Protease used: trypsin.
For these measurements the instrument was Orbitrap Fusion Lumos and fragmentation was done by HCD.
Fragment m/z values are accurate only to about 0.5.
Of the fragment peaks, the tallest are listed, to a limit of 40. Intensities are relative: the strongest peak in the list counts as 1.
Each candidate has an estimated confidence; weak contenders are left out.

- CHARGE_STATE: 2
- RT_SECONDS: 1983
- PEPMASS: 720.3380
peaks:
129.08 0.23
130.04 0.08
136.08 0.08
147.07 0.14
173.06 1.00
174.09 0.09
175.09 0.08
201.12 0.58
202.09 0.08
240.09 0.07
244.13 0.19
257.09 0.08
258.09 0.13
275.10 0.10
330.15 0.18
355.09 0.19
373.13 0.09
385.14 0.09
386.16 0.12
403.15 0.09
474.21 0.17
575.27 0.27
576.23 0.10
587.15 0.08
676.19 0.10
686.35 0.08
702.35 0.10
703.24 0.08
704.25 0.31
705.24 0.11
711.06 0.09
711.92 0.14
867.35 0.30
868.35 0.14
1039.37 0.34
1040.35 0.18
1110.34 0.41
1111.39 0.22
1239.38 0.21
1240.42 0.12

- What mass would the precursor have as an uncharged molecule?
  1438.661 Da, which is the difference m/z − 1.00728 multiplied by 2.

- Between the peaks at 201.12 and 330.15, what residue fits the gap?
  gap=129.03; residue=glutamate (E); residue mass=129.04

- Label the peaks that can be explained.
  129.08 y_1-H2O; 136.08 Y immonium; 147.07 y_1; 173.06 a_2; 201.12 b_2; 257.09 y_2-H2O; 258.09 y_2-NH3; 275.10 y_2; 330.15 b_3; 373.13 a_4; 385.14 y_3-H2O; 386.16 y_3-NH3; 403.15 y_3; 474.21 y_4; 575.27 y_5; 576.23 y_5 isotope; 686.35 y_6-H2O; 704.25 y_6; 705.24 y_6 isotope; 867.35 y_7; 868.35 y_7 isotope; 1039.37 y_8; 1040.35 y_8 isotope; 1110.34 y_9; 1111.39 y_9 isotope; 1239.38 y_10; 1240.42 y_10 isotope

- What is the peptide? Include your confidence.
  SLEAD[Carbamidomethyl]YETAQQK (90%)

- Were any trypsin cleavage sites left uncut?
  Zero missed sites.

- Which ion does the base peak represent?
  Assignment for m/z 173.06: a_2, i.e. the first 2 residues (SL), charge 1+, minus CO.